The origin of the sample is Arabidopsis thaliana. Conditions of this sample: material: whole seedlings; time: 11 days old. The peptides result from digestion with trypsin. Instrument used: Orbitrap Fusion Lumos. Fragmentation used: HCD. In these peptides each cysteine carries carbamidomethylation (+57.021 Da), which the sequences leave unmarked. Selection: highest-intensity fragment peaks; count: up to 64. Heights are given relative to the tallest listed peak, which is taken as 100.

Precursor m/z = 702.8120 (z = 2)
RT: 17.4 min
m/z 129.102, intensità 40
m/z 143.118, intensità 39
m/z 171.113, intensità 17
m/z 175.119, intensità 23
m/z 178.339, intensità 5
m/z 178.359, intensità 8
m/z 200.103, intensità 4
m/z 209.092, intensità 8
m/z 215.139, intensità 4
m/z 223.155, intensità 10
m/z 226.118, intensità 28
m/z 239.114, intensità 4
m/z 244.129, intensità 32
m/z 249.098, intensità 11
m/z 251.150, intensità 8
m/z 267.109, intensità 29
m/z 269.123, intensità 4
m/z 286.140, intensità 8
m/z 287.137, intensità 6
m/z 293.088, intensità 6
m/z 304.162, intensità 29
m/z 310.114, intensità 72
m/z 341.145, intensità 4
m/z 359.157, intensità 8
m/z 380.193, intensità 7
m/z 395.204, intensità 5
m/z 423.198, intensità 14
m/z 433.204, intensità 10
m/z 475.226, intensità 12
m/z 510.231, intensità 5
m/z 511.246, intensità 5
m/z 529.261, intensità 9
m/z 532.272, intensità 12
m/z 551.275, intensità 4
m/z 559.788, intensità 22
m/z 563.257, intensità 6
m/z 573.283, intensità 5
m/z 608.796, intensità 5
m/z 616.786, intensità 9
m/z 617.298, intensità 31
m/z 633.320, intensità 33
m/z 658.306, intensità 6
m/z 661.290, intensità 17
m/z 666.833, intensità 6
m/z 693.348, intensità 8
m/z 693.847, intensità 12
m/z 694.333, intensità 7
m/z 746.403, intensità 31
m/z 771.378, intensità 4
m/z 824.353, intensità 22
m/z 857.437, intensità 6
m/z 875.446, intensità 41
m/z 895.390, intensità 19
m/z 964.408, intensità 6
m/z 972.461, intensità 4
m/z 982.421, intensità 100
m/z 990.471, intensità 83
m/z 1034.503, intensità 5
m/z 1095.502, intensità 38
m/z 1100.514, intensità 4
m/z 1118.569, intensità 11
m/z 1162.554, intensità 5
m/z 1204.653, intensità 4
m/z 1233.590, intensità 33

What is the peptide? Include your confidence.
{"(carb)-EHISAYGEGNER": 0.85, "other": 0.15}

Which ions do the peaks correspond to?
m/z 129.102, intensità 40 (unassigned)
m/z 143.118, intensità 39 (unassigned)
m/z 171.113, intensità 17 (unassigned)
m/z 175.119, intensità 23 (y1)
m/z 178.339, intensità 5 (unassigned)
m/z 178.359, intensità 8 (unassigned)
m/z 200.103, intensità 4 (unassigned)
m/z 209.092, intensità 8 (unassigned)
m/z 215.139, intensità 4 (unassigned)
m/z 223.155, intensità 10 (unassigned)
m/z 226.118, intensità 28 (unassigned)
m/z 239.114, intensità 4 (unassigned)
m/z 244.129, intensità 32 (unassigned)
m/z 249.098, intensità 11 (unassigned)
m/z 251.150, intensità 8 (unassigned)
m/z 267.109, intensità 29 (unassigned)
m/z 269.123, intensità 4 (unassigned)
m/z 286.140, intensità 8 (unassigned)
m/z 287.137, intensità 6 (y2-NH3)
m/z 293.088, intensità 6 (unassigned)
m/z 304.162, intensità 29 (y2)
m/z 310.114, intensità 72 (b2)
m/z 341.145, intensità 4 (unassigned)
m/z 359.157, intensità 8 (unassigned)
m/z 380.193, intensità 7 (unassigned)
m/z 395.204, intensità 5 (a3)
m/z 423.198, intensità 14 (b3)
m/z 433.204, intensità 10 (unassigned)
m/z 475.226, intensità 12 (y4)
m/z 510.231, intensità 5 (b4)
m/z 511.246, intensità 5 (unassigned)
m/z 529.261, intensità 9 (unassigned)
m/z 532.272, intensità 12 (unassigned)
m/z 551.275, intensità 4 (unassigned)
m/z 559.788, intensità 22 (unassigned)
m/z 563.257, intensità 6 (b5-H2O)
m/z 573.283, intensità 5 (unassigned)
m/z 608.796, intensità 5 (unassigned)
m/z 616.786, intensità 9 (y11^2)
m/z 617.298, intensità 31 (unassigned)
m/z 633.320, intensità 33 (unassigned)
m/z 658.306, intensità 6 (unassigned)
m/z 661.290, intensità 17 (y6)
m/z 666.833, intensità 6 (unassigned)
m/z 693.348, intensità 8 (unassigned)
m/z 693.847, intensità 12 (unassigned)
m/z 694.333, intensità 7 (unassigned)
m/z 746.403, intensità 31 (unassigned)
m/z 771.378, intensità 4 (unassigned)
m/z 824.353, intensità 22 (y7)
m/z 857.437, intensità 6 (unassigned)
m/z 875.446, intensità 41 (unassigned)
m/z 895.390, intensità 19 (y8)
m/z 964.408, intensità 6 (y9-H2O)
m/z 972.461, intensità 4 (unassigned)
m/z 982.421, intensità 100 (y9)
m/z 990.471, intensità 83 (unassigned)
m/z 1034.503, intensità 5 (unassigned)
m/z 1095.502, intensità 38 (y10)
m/z 1100.514, intensità 4 (unassigned)
m/z 1118.569, intensità 11 (unassigned)
m/z 1162.554, intensità 5 (unassigned)
m/z 1204.653, intensità 4 (unassigned)
m/z 1233.590, intensità 33 (unassigned)